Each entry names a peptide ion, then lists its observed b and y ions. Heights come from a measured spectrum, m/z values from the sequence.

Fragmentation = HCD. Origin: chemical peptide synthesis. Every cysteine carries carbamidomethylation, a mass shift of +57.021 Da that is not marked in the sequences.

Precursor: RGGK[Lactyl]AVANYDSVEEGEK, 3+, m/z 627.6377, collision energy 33
1) 147.113 / 193 (y1)
2) 236.137 / 294 (b4²⁺)
3) 271.656 / 250 (b5²⁺)
4) 276.155 / 40 (y2)
5) 321.190 / 134 (b6²⁺)
6) 333.177 / 220 (y3)
7) 345.669 / 21 (y6²⁺)
8) 356.709 / 69 (b7²⁺)
9) 413.730 / 22 (b8²⁺)
10) 462.219 / 240 (y4)
11) 471.267 / 302 (b4)
12) 495.262 / 172 (b9²⁺)
13) 542.305 / 1000 (b5)
14) 591.262 / 412 (y5)
15) 641.373 / 798 (b6)
16) 690.330 / 207 (y6)
17) 712.410 / 530 (b7)
18) 777.362 / 688 (y7)
19) 803.379 / 419 (b15²⁺)
20) 826.453 / 722 (b8)
21) 892.389 / 778 (y8)
22) 989.516 / 46 (b9)
23) 1055.453 / 316 (y9)
24) 1104.543 / 58 (b10)
25) 1169.496 / 245 (y10)
26) 1191.575 / 38 (b11)
27) 1240.533 / 140 (y11)

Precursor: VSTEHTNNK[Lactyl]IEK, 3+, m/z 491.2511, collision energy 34
1) 147.113 / 586 (y1)
2) 187.108 / 226 (b2)
3) 276.155 / 354 (y2)
4) 389.239 / 226 (y3)
5) 528.278 / 589 (y8²⁺)
6) 554.257 / 34 (b5)
7) 589.356 / 96 (y4)
8) 592.799 / 102 (y9²⁺)
9) 643.323 / 288 (y10²⁺)
10) 655.305 / 57 (b6)
11) 686.839 / 1000 (y11²⁺)
12) 703.398 / 130 (y5)
13) 817.441 / 351 (y6)
14) 918.489 / 643 (y7)
15) 1055.548 / 223 (y8)
16) 1184.591 / 78 (y9)

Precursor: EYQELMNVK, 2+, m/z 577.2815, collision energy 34
1) 147.113 / 383 (y1)
2) 246.181 / 342 (y2)
3) 293.113 / 92 (b2)
4) 302.678 / 32 (y5²⁺)
5) 360.224 / 710 (y3)
6) 421.172 / 90 (b3)
7) 431.229 / 22 (y7²⁺)
8) 491.265 / 1000 (y4)
9) 550.214 / 25 (b4)
10) 604.349 / 816 (y5)
11) 733.391 / 906 (y6)
12) 861.450 / 402 (y7)
13) 1024.513 / 32 (y8)

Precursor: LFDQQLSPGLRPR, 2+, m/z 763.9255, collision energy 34
1) 175.119 / 533 (y1)
2) 261.160 / 128 (b2)
3) 272.172 / 184 (y2)
4) 348.219 / 46 (y6²⁺)
5) 376.187 / 93 (b3)
6) 391.735 / 43 (y7²⁺)
7) 428.273 / 34 (y3)
8) 448.277 / 61 (y8²⁺)
9) 504.245 / 69 (b4)
10) 512.307 / 51 (y9²⁺)
11) 576.336 / 1000 (y10²⁺)
12) 632.304 / 124 (b5)
13) 633.849 / 154 (y11²⁺)
14) 695.431 / 278 (y6)
15) 707.383 / 89 (y12²⁺)
16) 745.388 / 46 (b6)
17) 782.463 / 243 (y7)
18) 895.547 / 147 (y8)
19) 1023.606 / 45 (y9)
20) 1255.679 / 105 (b11)
21) 1266.691 / 43 (y11)

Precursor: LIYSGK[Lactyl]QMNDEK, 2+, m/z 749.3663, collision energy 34
1) 147.113 / 274 (y1)
2) 227.175 / 707 (b2)
3) 276.155 / 190 (y2)
4) 390.239 / 37 (b3)
5) 391.182 / 107 (y3)
6) 482.724 / 45 (y7²⁺)
7) 505.225 / 278 (y4)
8) 554.751 / 27 (y9²⁺)
9) 636.266 / 362 (y5)
10) 764.324 / 338 (y6)
11) 964.440 / 168 (y7)
12) 1021.462 / 591 (y8)
13) 1108.494 / 894 (y9)
14) 1271.557 / 1000 (y10)
15) 1384.641 / 39 (y11)

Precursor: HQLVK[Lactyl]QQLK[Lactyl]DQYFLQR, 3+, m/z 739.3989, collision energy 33
1) 175.119 / 344 (y1)
2) 266.125 / 215 (b2)
3) 303.178 / 181 (y2)
4) 339.700 / 191 (b5²⁺)
5) 379.209 / 152 (b3)
6) 403.730 / 60 (b6²⁺)
7) 416.262 / 228 (y3)
8) 467.759 / 134 (b7²⁺)
9) 478.277 / 441 (b4)
10) 485.243 / 34 (y7²⁺)
11) 524.301 / 62 (b8²⁺)
12) 563.330 / 317 (y4)
13) 678.393 / 389 (b5)
14) 726.393 / 337 (y5)
15) 806.452 / 277 (b6)
16) 827.433 / 36 (b12²⁺)
17) 854.452 / 375 (y6)
18) 934.510 / 353 (b7)
19) 969.479 / 1000 (y7)
20) 1047.595 / 317 (b8)
21) 1169.595 / 599 (y8)
22) 1247.711 / 44 (b9)
23) 1282.679 / 180 (y9)
24) 1362.738 / 45 (b10)
25) 1410.738 / 78 (y10)

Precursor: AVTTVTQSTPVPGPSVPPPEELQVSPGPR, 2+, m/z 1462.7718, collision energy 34
1) 171.113 / 41 (b2)
2) 175.119 / 30 (y1)
3) 272.160 / 40 (b3)
4) 373.208 / 70 (b4)
5) 426.246 / 168 (y4)
6) 472.277 / 78 (b5)
7) 513.278 / 175 (y5)
8) 573.324 / 71 (b6)
9) 612.346 / 49 (y6)
10) 701.383 / 49 (b7)
11) 740.405 / 55 (y7)
12) 751.404 / 29 (y14²⁺)
13) 788.415 / 31 (b8)
14) 853.489 / 33 (y8)
15) 920.484 / 29 (y18²⁺)
16) 982.532 / 43 (y9)
17) 1208.627 / 54 (y11)
18) 1305.680 / 109 (y12)
19) 1402.733 / 1000 (y13)
20) 1501.801 / 39 (y14)
21) 1685.886 / 37 (y16)
22) 1839.960 / 293 (y18)

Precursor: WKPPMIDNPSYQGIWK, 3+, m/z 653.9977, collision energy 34
1) 147.113 / 620 (y1)
2) 158.094 / 71 (b2²⁺)
3) 315.182 / 360 (b2)
4) 316.182 / 78 (y5²⁺)
5) 333.192 / 1000 (y2)
6) 441.229 / 93 (y7²⁺)
7) 446.276 / 91 (y3)
8) 489.756 / 410 (y8²⁺)
9) 503.298 / 454 (y4)
10) 631.356 / 176 (y5)
11) 640.328 / 109 (b5)
12) 794.420 / 607 (y6)
13) 868.439 / 98 (b7)
14) 881.452 / 623 (y7)
15) 978.504 / 921 (y8)
16) 982.482 / 221 (b8)
17) 1092.547 / 158 (y9)
18) 1207.574 / 89 (y10)

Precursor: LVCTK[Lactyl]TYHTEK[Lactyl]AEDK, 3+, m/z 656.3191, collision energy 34
1) 147.113 / 752 (y1)
2) 213.160 / 643 (b2)
3) 262.140 / 981 (y2)
4) 391.182 / 225 (y3)
5) 462.219 / 337 (y4)
6) 515.246 / 233 (y8²⁺)
7) 596.778 / 110 (y9²⁺)
8) 647.302 / 258 (y10²⁺)
9) 653.311 / 663 (b10²⁺)
10) 662.336 / 345 (y5)
11) 747.360 / 890 (y11²⁺)
12) 791.378 / 308 (y6)
13) 797.883 / 838 (y12²⁺)
14) 892.426 / 879 (y7)
15) 1029.485 / 922 (y8)
16) 1192.548 / 709 (y9)
17) 1293.596 / 1000 (y10)
18) 1493.712 / 297 (y11)
19) 1594.760 / 70 (y12)